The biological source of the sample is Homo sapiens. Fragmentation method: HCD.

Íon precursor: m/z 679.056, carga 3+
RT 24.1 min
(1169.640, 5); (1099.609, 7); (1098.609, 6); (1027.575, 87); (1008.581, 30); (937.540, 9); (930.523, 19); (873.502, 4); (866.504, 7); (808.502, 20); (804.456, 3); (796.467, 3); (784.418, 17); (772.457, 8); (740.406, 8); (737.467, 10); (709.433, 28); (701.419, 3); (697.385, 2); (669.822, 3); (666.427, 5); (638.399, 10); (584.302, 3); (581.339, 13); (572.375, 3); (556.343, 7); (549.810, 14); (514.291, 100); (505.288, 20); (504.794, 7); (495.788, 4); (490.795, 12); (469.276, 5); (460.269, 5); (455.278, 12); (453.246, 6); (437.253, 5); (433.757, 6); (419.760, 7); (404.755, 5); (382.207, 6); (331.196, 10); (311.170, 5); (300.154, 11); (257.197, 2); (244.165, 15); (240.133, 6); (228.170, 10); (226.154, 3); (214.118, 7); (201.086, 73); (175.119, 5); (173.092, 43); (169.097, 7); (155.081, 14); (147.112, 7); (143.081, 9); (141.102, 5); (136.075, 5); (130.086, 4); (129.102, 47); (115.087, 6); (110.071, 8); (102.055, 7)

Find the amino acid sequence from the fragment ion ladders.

Precursor: m/z 679.056; charge: 3+; neutral mass: 2034.146 Da.

Start at 19.018 (water plus a proton) and follow the y series from the C-terminus:
y1 147.112: +128.094 = K
y2 244.165: +97.053 = P
y3 331.196: +87.031 = S
y5 572.375: +241.179 = tentatively K + L/I, order unknown
y6 701.419: +129.044 = E
y7 772.457: +71.038 = A
y8 873.502: +101.045 = T
y9 930.523: +57.021 = G
y10 1027.575: +97.052 = P
y11 1098.609: +71.034 = A
y12 1169.640: +71.031 = A
Step from the final y ion to the whole peptide (MH+): 865.51 = a gap (residues unknown)

b-ion ladder, read starting at the N-terminus, from a single proton (1.007):
b2 201.086: +200.079 = tentatively A + E, order unknown
b3 300.154: +99.068 = V
b5 556.343: +256.189 = a gap consistent with K + K
b ion 866.504: +310.161 = a gap (residues unknown)
b ion 937.540: +71.036 = A
b ion 1008.581: +71.041 = A

What the steps support is <gap 200.079>V<gap 256.189><gap 310.161>AAPGTAE<gap 241.179>SPK; they leave the rest open.

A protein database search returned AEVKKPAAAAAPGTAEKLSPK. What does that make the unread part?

200.079 Da is AE, whose residues add up to 200.080.
256.189 Da is KK, whose residues add up to 256.190.
310.161 Da is PAAA, whose residues add up to 310.164.
241.179 Da is KL, whose residues add up to 241.179.
The peptide's calculated mass is 2034.147 Da.

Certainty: 0.99
What each peak is: 102.06 = imm E | 115.09 = AA-CO internal | 129.10 = y1-H2O | 130.09 = y1-NH3 | 141.10 = PA-CO internal | 143.08 = AA internal | 147.11 = y1 | 155.08 = PG internal | 169.10 = PA internal | 173.09 = a2 | 201.09 = b2 | 214.12 = AAA internal | 226.15 = y2-H2O | 228.17 = VK internal | 240.13 = PAA internal | 244.17 = y2 | 257.20 = KK internal | 300.15 = b3 | 311.17 = PAAA internal | 331.20 = y3 | 382.21 = PAAAA internal | 433.76 = b9++ | 437.25 = y8++ | 453.25 = PAAAAA internal | 460.27 = b10-H2O++ | 469.28 = b10++ | 495.79 = b11-H2O++ | 504.79 = b11++ | 505.29 = y10-H2O++ | 514.29 = y10++ | 549.81 = y11++ | 556.34 = b5 | 572.38 = y5 | 584.30 = PGTAEK internal | 701.42 = y6 | 740.41 = y16++ | 772.46 = y7 | 804.46 = y17++ | 866.50 = b9 | 873.50 = y8 | 930.52 = y9 | 937.54 = b10 | 1008.58 = b11 | 1027.58 = y10 | 1098.61 = y11 | 1099.61 = y11 isotope | 1169.64 = y12